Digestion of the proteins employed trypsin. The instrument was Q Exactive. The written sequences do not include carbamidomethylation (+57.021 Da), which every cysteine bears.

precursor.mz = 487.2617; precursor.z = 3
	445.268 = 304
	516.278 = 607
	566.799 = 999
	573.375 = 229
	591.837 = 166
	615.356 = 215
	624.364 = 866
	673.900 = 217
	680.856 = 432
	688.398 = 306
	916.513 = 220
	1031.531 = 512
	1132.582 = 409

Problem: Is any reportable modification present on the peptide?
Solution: Nope.

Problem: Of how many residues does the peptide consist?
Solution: A total of 13 residues.

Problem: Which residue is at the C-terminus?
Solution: Lysine, K.

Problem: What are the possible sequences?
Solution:
1) VDLTDDLDKLQGK, 99%

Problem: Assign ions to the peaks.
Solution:
573.38	y5
688.40	y6
916.51	y8
1031.53	y9
516.28	y9++
1132.58	y10
566.80	y10++
680.86	y12++

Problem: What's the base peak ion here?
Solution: Assignment for m/z 566.799: y10++, i.e. the last 10 residues (TDDLDKLQGK), charge 2+.

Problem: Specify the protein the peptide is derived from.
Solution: Plastid-lipid-associated protein 6, chloroplastic (PAP6, Q9LW57), residues 126 to 138; it is shared, with other genes numbering 2.